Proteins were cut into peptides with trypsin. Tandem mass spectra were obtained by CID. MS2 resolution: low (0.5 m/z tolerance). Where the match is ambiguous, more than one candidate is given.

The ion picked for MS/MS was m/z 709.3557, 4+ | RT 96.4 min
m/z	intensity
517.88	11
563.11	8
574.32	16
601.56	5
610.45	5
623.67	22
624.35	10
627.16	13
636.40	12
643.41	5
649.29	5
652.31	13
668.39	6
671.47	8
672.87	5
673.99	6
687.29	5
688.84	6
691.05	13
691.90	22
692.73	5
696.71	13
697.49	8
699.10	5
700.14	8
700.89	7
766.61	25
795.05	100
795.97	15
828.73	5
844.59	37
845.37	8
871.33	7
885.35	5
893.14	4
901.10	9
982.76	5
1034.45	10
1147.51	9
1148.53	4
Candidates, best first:
* SALQEAAEAYLVGLFEDTNLC(+57.02)AIHAK	90%
PTMs: carbamidomethylation on C21; Molecular formula: C125H196N32O41S; Calculated mass: 2833.3956 Da; Mass error: -0.7 ppm; Share of listed intensity explained: 54%; Backbone bonds with an ion: 7 of 25; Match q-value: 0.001; Cleavage: one end was not made by the enzyme
Ion assignments:
517.88	11	b10^2
563.11	8	?
574.32	16	b11^2
601.56	5	?
610.45	5	?
623.67	22	?
624.35	10	?
627.16	13	?
636.40	12	y11^2
643.41	5	?
649.29	5	?
652.31	13	b13^2
668.39	6	?
671.47	8	b7
672.87	5	?
673.99	6	?
687.29	5	?
688.84	6	?
691.05	13	?
691.90	22	?
692.73	5	?
696.71	13	?
697.49	8	?
699.10	5	?
700.14	8	?
700.89	7	?
766.61	25	y13^2
795.05	100	y14^2
795.97	15	?
828.73	5	?
844.59	37	y15^2
845.37	8	?
871.33	7	b9
885.35	5	?
893.14	4	?
901.10	9	y16^2
982.76	5	y17^2
1034.45	10	b10
1147.51	9	b11
1148.53	4	?